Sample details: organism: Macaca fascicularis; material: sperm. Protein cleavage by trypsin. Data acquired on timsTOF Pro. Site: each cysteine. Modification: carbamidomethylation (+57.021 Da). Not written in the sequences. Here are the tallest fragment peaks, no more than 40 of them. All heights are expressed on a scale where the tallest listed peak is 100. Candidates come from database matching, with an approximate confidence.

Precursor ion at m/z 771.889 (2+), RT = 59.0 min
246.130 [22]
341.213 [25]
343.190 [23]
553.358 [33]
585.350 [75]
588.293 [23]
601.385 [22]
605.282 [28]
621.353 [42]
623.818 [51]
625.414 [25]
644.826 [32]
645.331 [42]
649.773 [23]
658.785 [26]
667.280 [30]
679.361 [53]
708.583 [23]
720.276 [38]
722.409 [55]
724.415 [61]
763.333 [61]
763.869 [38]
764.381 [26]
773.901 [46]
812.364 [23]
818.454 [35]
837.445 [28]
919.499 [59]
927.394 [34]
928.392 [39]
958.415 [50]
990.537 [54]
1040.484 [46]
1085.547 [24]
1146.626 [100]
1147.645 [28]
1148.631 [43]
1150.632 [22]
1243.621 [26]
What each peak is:
y5: 585.350
y6: 722.409
y7: 837.445
y9: 1085.547
y11: 1243.621
b9: 958.415
Call: GEIASTFDHPELVK
Confidence: more likely than not
Observed mass: 1541.763 Da